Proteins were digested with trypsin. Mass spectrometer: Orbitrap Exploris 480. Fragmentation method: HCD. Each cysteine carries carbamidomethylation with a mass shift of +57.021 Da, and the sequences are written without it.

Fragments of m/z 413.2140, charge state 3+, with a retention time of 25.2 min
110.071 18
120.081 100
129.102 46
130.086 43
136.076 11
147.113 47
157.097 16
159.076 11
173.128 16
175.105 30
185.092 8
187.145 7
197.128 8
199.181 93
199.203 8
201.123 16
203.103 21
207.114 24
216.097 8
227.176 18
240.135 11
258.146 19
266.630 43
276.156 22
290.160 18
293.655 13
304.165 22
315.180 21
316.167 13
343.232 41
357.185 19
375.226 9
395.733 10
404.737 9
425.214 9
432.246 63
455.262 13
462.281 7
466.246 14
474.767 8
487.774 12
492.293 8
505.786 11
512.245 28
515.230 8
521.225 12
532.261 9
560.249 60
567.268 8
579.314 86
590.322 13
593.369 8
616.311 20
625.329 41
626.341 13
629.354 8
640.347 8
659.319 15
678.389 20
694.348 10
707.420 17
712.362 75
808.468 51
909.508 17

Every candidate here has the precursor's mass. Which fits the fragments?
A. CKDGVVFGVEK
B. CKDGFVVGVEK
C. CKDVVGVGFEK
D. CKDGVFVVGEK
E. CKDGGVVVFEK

CKDGVVFGVEK, choice A. Compare the matched b and y ions: 9 for A, 4 for B, 5 for C, 5 for D and 2 for E.

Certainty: confident
Interpreted peaks:
* 120.081 = Imm-F
* 579.314 = y5
* 432.246 = y4
* 560.249 = b5
* 147.113 = y1
* 129.102 = y1-H2O
* 130.086 = y1-NH3
* 276.156 = y2
* 304.165 = VFG internal
* 678.389 = y6
* 258.146 = y2-H2O
* 290.160 = y5++
* 659.319 = b6
* 466.246 = y9-H2O++
* 375.226 = y3